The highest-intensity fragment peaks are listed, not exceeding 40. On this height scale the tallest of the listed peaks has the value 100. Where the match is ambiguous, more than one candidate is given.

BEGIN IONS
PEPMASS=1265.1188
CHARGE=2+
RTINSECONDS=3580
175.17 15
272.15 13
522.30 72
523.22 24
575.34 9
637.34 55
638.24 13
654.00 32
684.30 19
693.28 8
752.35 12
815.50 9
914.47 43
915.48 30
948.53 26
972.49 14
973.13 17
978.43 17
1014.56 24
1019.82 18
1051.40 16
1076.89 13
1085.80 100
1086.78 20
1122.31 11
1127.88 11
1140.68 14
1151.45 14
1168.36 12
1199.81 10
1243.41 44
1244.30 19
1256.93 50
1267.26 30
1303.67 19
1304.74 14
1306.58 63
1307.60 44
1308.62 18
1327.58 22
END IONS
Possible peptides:
1. MVEPENAVTITPLRPEDDYSPR	fairly confident
Modified residues: none
Formula: C109H173N29O38S
Share of listed intensity explained: 36%
Cleavages seen: 9 of 21
Source protein: Protein scribble homolog (Scrib, Q80U72)
Protein's organism: Mus musculus
Observed mass: 2528.223 Da
Annotated peaks: 175.17 -> y1, 272.15 -> y2, 522.30 -> y4, 523.22 -> y4 13C, 637.34 -> y5, 638.24 -> y5 13C, 752.35 -> y6, 972.49 -> y17²⁺, 978.43 -> y8, 1085.80 -> y19²⁺, 1199.81 -> y21²⁺, 1327.58 -> y11-NH3

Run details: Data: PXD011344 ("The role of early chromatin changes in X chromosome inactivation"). Organism: Mus musculus. Sample conditions: strain: TX1072 female embryonic stem cell line or derived clone; material: embryonic stem cell nuclear extract; extract: anti-FLAG immunoprecipitation, on-bead digest. The protease used was trypsin. Fragmentation was carried out by HCD, with Orbitrap Fusion as the instrument. MS2 resolution: low (0.5 m/z tolerance).